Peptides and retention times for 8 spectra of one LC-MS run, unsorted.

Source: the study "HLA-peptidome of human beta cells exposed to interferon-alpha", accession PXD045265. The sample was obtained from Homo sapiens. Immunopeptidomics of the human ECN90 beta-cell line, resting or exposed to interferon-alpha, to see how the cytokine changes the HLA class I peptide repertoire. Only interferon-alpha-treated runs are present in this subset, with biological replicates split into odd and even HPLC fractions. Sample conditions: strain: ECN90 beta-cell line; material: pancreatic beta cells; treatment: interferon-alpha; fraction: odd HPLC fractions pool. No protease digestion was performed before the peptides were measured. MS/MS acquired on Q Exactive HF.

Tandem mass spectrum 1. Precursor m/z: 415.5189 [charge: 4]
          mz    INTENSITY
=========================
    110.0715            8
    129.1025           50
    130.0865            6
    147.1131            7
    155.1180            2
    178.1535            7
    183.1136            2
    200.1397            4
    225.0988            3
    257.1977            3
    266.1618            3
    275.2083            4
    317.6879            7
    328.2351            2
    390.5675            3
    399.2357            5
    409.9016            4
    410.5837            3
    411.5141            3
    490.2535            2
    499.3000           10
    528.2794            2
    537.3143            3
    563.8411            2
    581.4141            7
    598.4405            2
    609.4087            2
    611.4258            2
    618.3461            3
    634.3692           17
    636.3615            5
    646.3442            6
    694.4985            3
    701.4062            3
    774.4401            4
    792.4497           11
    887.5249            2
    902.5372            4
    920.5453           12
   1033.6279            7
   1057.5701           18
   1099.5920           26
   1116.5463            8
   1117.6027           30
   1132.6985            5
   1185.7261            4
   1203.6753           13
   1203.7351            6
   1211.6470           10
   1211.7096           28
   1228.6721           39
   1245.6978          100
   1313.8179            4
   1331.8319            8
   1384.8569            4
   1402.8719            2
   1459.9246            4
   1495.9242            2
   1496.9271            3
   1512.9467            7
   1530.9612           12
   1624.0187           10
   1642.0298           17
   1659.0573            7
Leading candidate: KAKKAVLKGVHSHKK [99%]
Identified fragments: 129.1025 is y1-H2O, 920.5453 is y8, 1530.9612 is y14, 792.4497 is y7, 499.3000 is y4, 1331.8319 is y12, 110.0715 is imm(H), 1659.0573 is p, 1512.9467 is b14, 1033.6279 is y9, 147.1131 is y1, 130.0865 is y1-NH3, 1203.7351 is y11, 636.3615 is y5, 1132.6985 is y10, 1313.8179 is y12-H2O, 275.2083 is y2, 1384.8569 is b13, 774.4401 is y7-H2O, 1185.7261 is y11-H2O, 200.1397 is b2, 1459.9246 is y13, 902.5372 is y8-H2O, 1496.9271 is b14-NH3 13C, 618.3461 is y5-H2O, 257.1977 is y2-H2O, 183.1136 is b2-NH3, 490.2535 is int. HSHK, 328.2351 is b3, 609.4087 is b6-NH3, 1495.9242 is b14-NH3
tR = 20.3 min

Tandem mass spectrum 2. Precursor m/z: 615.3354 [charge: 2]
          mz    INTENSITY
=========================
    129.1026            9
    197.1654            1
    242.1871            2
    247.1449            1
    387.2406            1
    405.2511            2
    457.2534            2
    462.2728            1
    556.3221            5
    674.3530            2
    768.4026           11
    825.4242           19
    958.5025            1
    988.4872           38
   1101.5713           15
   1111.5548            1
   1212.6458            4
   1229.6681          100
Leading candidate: KLYGPDVGQPR [99%]
Identified fragments: 1229.6681 is p, 988.4872 is y9, 825.4242 is y8, 1101.5713 is y10, 768.4026 is y7, 556.3221 is y5, 405.2511 is b3, 242.1871 is b2, 457.2534 is y4, 674.3530 is b6, 958.5025 is b9, 462.2728 is b4, 387.2406 is b3-H2O
tR = 36.0 min

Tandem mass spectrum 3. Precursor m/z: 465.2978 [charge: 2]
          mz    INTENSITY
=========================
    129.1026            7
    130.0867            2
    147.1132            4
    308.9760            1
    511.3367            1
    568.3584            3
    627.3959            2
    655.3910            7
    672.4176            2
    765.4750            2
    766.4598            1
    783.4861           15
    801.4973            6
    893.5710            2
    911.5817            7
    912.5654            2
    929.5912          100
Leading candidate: RIGIAGSKK [99%]
Identified fragments: 929.5912 is p, 783.4861 is b8, 655.3910 is b7, 129.1026 is y1-H2O, 147.1132 is y1, 568.3584 is b6, 627.3959 is a7, 765.4750 is b8-H2O, 130.0867 is y1-NH3, 511.3367 is b5, 766.4598 is b8-NH3
tR = 22.5 min

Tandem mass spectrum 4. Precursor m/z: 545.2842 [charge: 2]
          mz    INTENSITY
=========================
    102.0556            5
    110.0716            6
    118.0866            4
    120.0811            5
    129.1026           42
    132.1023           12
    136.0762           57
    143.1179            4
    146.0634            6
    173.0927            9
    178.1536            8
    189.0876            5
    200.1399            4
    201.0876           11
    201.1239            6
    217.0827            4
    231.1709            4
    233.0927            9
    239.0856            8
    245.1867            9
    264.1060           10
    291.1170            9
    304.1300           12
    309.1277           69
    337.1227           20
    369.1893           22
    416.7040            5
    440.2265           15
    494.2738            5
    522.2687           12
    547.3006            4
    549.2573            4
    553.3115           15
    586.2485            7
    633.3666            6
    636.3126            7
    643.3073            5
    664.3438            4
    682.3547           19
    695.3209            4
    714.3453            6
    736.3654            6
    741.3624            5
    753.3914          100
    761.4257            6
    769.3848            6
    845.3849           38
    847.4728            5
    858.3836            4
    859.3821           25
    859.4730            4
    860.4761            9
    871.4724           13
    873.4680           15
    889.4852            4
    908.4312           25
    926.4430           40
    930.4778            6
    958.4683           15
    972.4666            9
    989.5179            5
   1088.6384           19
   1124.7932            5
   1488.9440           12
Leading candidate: AEQQEKMLI [99%]
Identified fragments: 845.3849 is b7, 958.4683 is b8, 871.4724 is y7-H2O, 132.1023 is y1, 201.0876 is b2, 173.0927 is a2, 245.1867 is y2, 586.2485 is b5, 761.4257 is y6, 633.3666 is y5, 714.3453 is b6, 930.4778 is a8, 102.0556 is imm(E), 889.4852 is y7
tR = 46.7 min

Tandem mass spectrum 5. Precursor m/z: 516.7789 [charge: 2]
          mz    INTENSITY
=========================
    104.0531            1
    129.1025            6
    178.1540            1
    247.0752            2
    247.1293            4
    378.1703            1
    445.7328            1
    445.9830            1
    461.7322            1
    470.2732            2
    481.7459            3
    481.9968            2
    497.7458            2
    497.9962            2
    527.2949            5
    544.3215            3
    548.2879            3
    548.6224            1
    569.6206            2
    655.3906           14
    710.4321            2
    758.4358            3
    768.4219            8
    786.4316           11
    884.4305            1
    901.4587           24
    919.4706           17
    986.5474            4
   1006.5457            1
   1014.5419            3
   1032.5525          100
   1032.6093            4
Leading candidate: REIAGKMDL [99%]
Identified fragments: 1032.5525 is p, 901.4587 is b8, 655.3906 is b6, 786.4316 is b7, 768.4219 is b7-H2O, 527.2949 is b5, 247.1293 is y2, 758.4358 is a7, 470.2732 is b4, 884.4305 is b8-NH3, 378.1703 is y3, 104.0531 is imm(M)
tR = 37.7 min

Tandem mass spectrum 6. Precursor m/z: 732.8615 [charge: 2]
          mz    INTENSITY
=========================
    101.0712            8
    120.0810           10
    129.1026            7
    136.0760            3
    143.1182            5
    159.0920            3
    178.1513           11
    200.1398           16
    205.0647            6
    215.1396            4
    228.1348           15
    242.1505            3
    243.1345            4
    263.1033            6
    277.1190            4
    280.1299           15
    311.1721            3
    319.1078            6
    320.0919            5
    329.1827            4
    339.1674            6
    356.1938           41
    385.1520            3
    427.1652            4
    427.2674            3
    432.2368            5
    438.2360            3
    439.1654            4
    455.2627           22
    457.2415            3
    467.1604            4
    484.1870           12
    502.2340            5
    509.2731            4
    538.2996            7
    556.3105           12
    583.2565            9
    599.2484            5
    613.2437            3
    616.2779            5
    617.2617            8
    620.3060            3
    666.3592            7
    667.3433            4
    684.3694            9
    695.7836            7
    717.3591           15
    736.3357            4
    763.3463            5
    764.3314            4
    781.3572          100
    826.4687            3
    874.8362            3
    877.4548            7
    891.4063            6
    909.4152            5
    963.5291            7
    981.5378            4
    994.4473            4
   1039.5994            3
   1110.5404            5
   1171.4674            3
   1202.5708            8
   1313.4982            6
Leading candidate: NLQVTQPTVGM(ox)NF [99%]
Identified fragments: 781.3572 is y7, 356.1938 is b3, 455.2627 is b4, 200.1398 is a2, 228.1348 is b2, 280.1299 is y2, 717.3591 is y7-CH4SO, 556.3105 is b5, 484.1870 is y4, 120.0810 is imm(F), 684.3694 is b6, 583.2565 is y5, 101.0712 is imm(Q), 538.2996 is b5-H2O, 963.5291 is b9-H2O, 666.3592 is b6-H2O, 263.1033 is y2-NH3, 891.4063 is y8-H2O, 339.1674 is b3-NH3, 319.1078 is int. GM(ox)N, 205.0647 is int. GM(ox), 909.4152 is y8, 502.2340 is int. PTVGM(ox), 616.2779 is int. PTVGM(ox)N, 763.3463 is y7-H2O, 667.3433 is b6-NH3, 427.1652 is y3, 981.5378 is b9, 329.1827 is int. QVT, 467.1604 is y4-NH3, 764.3314 is y7-NH3, 311.1721 is int. QVT-H2O, 242.1505 is int. LQ, 620.3060 is y6-CH4SO, 427.2674 is a4, 457.2415 is int. QVTQ, 438.2360 is b4-NH3
tR = 67.9 min

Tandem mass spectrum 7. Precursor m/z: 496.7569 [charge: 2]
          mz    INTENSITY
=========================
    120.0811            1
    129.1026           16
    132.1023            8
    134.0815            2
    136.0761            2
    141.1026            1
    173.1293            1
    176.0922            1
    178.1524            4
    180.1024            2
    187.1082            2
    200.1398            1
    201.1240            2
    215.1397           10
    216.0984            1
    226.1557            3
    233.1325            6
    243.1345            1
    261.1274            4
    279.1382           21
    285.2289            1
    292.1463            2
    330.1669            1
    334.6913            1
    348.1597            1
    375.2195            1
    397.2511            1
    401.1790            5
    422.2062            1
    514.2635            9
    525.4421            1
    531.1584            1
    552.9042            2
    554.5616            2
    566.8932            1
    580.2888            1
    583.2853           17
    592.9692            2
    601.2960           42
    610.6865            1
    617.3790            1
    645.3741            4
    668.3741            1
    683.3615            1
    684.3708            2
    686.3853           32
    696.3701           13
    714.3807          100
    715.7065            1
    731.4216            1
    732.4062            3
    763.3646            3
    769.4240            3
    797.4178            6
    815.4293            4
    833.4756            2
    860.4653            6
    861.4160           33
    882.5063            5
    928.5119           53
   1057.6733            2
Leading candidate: REDISIM(ox)I [99%]
Identified fragments: 714.3807 is b6, 601.2960 is b5, 861.4160 is b7, 686.3853 is a6, 279.1382 is y2, 583.2853 is b5-H2O, 696.3701 is b6-H2O, 215.1397 is y2-CH4SO, 514.2635 is b4, 132.1023 is y1, 797.4178 is b7-CH4SO, 401.1790 is b3, 261.1274 is y2-H2O, 201.1240 is int. IS, 292.1463 is b5-H2O 2+, 422.2062 is b7-H2O 2+, 173.1293 is int. IS-CO, 348.1597 is int. SIM(ox)
tR = 59.3 min

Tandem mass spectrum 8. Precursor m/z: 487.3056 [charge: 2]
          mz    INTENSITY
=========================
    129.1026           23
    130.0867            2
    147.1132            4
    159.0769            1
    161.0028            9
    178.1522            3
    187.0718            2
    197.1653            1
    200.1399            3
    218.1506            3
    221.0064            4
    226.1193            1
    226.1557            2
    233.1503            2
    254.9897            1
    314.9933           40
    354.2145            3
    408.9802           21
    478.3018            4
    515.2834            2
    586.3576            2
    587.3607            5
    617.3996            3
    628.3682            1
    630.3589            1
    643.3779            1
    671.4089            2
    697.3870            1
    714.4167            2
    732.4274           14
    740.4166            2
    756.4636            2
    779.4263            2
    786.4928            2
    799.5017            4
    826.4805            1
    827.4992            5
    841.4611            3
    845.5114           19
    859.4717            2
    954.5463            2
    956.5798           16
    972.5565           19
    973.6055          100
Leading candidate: KLDSKAIAK [98%]
Identified fragments: 973.6055 is p, 129.1026 is y1-H2O, 845.5114 is y8, 732.4274 is y7, 827.4992 is b8, 147.1132 is y1, 799.5017 is a8, 478.3018 is p-H2O 2+, 200.1399 is y2-H2O, 218.1506 is y2, 617.3996 is y6, 756.4636 is b7, 714.4167 is y7-H2O, 130.0867 is y1-NH3, 643.3779 is b6
tR = 24.0 min